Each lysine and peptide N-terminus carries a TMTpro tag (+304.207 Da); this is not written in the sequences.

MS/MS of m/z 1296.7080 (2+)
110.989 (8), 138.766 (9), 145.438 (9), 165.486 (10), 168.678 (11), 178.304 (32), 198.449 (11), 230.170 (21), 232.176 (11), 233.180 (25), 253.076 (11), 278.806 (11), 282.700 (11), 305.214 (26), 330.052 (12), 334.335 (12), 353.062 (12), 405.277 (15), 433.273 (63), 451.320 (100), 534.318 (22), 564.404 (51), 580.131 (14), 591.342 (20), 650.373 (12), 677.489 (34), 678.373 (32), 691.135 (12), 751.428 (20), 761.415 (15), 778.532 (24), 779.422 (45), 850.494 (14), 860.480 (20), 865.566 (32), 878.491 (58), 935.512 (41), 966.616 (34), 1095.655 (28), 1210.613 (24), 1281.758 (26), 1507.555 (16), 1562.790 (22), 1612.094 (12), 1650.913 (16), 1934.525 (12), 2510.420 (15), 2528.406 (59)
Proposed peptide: QTGSTVGM(ox)QTSVETSTLLK
Probability: 99%
Alternatives: -
Molecular formula: C97[13C]14H192N24[15N]4O39S; Bonds covered: 16 of 18; Protein: Diphosphomevalonate decarboxylase (Mvd, Q99JF5); Position in protein: 209-227; Precursor neutral mass: 2591.401 Da
Peak labels:
451.320 y1
433.273 b1
878.491 b6
564.404 y2
779.422 b5
935.512 b7
677.489 y3
966.616 y6
865.566 y5
678.373 b4
1095.655 y7
305.214 cleaved tag
1281.758 y9
1210.613 b9
778.532 y4
534.318 b2
1562.790 b13-CH4SO
860.480 b6-H2O
751.428 a5
591.342 b3
1650.913 y13-CH4SO
761.415 b5-H2O
405.277 a1
850.494 a6

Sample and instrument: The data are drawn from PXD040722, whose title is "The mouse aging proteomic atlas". Organism of origin: Mus musculus. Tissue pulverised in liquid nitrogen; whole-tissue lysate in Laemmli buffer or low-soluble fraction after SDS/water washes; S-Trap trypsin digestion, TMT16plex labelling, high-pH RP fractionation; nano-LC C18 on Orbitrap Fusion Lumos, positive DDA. The sample: strain: C57BL/6J; genotype: wild type; mixed in run: ages 6, 15, 24 and 30 months. Proteolytic enzyme: trypsin. Recorded on Orbitrap Fusion Lumos.